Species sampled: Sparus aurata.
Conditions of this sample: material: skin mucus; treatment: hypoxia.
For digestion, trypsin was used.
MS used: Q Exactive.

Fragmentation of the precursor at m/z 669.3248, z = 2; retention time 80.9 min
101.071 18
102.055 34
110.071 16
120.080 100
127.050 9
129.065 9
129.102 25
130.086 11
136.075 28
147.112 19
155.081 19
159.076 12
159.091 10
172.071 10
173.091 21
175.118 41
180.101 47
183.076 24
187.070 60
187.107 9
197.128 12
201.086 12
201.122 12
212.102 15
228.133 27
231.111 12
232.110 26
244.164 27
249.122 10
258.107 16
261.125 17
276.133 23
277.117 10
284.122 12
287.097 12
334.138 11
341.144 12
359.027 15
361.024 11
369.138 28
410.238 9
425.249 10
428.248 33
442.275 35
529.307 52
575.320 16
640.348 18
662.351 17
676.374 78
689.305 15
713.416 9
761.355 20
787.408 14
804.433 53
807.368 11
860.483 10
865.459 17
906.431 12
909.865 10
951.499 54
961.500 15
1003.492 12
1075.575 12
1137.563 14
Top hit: EAGEFQFSPAVR (very high)
Explained intensity: 53%; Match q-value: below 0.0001; Protein match: Tyrosine-protein phosphatase non-receptor type 23 (PTPN23, A0A671VJB7); Taxon: Sparus aurata
Peak identities:
101.071 18 immonium Q
102.055 34 a1
110.071 16 ?
120.080 100 immonium F
127.050 9 ?
129.065 9 int AG
129.102 25 ?
130.086 11 ?
136.075 28 ?
147.112 19 ?
155.081 19 ?
159.076 12 int GE-CO
159.091 10 ?
172.071 10 ?
173.091 21 a2
175.118 41 y1
180.101 47 ?
183.076 24 b2-H2O
187.070 60 int GE
187.107 9 ?
197.128 12 ?
201.086 12 b2
201.122 12 ?
212.102 15 ?
228.133 27 ?
231.111 12 ?
232.110 26 ?
244.164 27 ?
249.122 10 int EF-CO
258.107 16 b3
261.125 17 ?
276.133 23 int FQ
277.117 10 int EF
284.122 12 ?
287.097 12 ?
334.138 11 int GEF
341.144 12 ?
359.027 15 ?
361.024 11 ?
369.138 28 b4-H2O
410.238 9 ?
425.249 10 y4-NH3
428.248 33 ?
442.275 35 y4
529.307 52 y5
575.320 16 ?
640.348 18 ?
662.351 17 ?
676.374 78 y6
689.305 15 ?
713.416 9 ?
761.355 20 ?
787.408 14 y7-NH3
804.433 53 y7
807.368 11 ?
860.483 10 ?
865.459 17 ?
906.431 12 ?
909.865 10 ?
951.499 54 y8
961.500 15 ?
1003.492 12 ?
1075.575 12 ?
1137.563 14 y10
Likely also present: IM(ox)NTFSVVPSPK [z=2] - y1 147.112, y2 244.164, b2 261.125, y4 428.248, y7 713.416, y8 860.483, y10 1075.575